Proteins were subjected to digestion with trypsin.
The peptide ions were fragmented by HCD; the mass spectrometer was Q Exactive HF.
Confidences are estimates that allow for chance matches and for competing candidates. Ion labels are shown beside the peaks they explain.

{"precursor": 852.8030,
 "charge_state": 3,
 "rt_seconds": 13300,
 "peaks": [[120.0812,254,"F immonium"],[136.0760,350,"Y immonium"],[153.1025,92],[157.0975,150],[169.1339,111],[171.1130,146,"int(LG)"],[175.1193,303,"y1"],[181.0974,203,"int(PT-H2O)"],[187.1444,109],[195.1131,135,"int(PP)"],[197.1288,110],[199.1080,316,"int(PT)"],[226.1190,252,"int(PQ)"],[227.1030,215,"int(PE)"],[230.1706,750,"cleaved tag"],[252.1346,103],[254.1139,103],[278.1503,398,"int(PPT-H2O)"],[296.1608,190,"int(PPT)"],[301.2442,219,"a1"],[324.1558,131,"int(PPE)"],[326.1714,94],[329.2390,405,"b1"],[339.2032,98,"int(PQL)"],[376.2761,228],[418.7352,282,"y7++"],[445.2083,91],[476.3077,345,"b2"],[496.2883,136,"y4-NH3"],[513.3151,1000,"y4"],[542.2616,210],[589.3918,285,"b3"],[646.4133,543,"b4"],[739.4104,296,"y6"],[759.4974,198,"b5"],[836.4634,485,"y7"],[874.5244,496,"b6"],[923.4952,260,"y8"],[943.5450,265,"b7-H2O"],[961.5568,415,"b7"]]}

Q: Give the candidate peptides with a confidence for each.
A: [TMT6plex]-VFLGLDSPPTYTLSPPEPQLR (firm, 99%)

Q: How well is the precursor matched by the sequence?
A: The error is +1.3 ppm relative to the theoretical m/z of 852.8019.

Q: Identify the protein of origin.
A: phenylalanine--tRNA ligase (EHUX00137_LOCUS46952, R1F562), residues 83 to 103 (other genes whose proteins hold it: 1).

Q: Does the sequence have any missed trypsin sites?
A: No.